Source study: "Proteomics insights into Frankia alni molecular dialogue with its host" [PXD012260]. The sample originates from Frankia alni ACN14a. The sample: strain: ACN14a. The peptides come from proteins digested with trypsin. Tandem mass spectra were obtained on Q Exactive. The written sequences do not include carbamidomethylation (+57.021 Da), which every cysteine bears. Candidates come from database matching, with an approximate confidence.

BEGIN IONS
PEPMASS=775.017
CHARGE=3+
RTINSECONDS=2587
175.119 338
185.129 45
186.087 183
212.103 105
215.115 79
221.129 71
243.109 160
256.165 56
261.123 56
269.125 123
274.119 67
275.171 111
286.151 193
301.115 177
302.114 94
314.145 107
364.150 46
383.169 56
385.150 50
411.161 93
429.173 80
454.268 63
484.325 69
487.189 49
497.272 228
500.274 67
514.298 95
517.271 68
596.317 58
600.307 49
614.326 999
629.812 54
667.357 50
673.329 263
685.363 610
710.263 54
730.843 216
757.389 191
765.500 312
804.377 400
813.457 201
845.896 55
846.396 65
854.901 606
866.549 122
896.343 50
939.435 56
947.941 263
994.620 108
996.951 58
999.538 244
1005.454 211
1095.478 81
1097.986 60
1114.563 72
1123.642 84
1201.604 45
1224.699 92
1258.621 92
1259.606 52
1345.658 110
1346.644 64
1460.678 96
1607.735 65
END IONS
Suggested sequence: GAGGADWTFDSGSDWKAPGGQGAK [almost certain, 99%]
PTMs: none
Elemental formula: C101H143N29O35
Monoisotopic mass: 2322.0301 Da
Matched intensity: 70%
Bonds covered: 18 of 23
Protein: Phosphate-binding protein (pstS, Q0RBM6)
Location: 192-215
Ion assignments: 275.171 y(3), 517.271 y(6), 614.326 y(7), 685.363 y(8), 813.457 y(9), 999.538 y(10), 500.274 y(10)++, 1114.563 y(11), 1201.604 y(12), 1258.621 y(13), 629.812 y(13)++, 1345.658 y(14), 673.329 y(14)++, 1460.678 y(15), 730.843 y(15)++, 1607.735 y(16), 804.377 y(16)++, 854.901 y(17)++, 947.941 y(18)++, 1005.454 y(19)++, 1097.986 y(22)++, 186.087 b(3), 243.109 b(4), 314.145 b(5), 429.173 b(6), 845.896 y(17)-H2O++, 939.435 y(18)-NH3++, 411.161 b(6)-H2O, 215.115 a(4), 286.151 a(5), 212.103 internal PGG, 274.119 internal DW-CO, 301.115 internal GGAD, 302.114 internal DW, 364.150 internal TFD, 846.396 y(17)-H2O++ M+1